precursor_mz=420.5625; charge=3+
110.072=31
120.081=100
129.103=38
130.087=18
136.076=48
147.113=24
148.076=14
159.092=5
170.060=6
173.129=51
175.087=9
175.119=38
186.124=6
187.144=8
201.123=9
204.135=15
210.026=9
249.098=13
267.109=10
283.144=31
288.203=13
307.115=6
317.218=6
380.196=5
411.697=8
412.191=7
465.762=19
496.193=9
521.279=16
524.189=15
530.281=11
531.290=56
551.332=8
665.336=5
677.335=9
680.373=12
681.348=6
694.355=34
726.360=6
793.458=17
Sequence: SLEHLETFKR
Estimated confidence: confident
Formula: C56H90N16O17
Precursor mass error: -1.0 ppm
Share of listed intensity explained: 45%
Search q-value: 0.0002
Measured neutral mass: 1258.666 Da
Specificity: one end was not made by the enzyme
Residues the ladder does not order: S1-L2, T7-K9
Peaks accounted for: 110.072 -> immonium H, 120.081 -> immonium F, 173.129 -> a2+, 175.119 -> y1+, 201.123 -> b2+, 249.098 -> int. EH-H2O, 267.109 -> int. EH, 380.196 -> int. LEH, 465.762 -> y7++, 521.279 -> y8-H2O++, 530.281 -> y8++, 551.332 -> y4+, 680.373 -> y5+, 793.458 -> y6+

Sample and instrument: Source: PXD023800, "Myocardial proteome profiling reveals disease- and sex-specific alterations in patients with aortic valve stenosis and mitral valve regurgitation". Source organism: Homo sapiens. Sample conditions: run type: pooled QC; method: Q Exactive HF-X, label-free data-dependent acquisition, unfractionated. The peptides result from digestion with trypsin. The fragments were produced by HCD.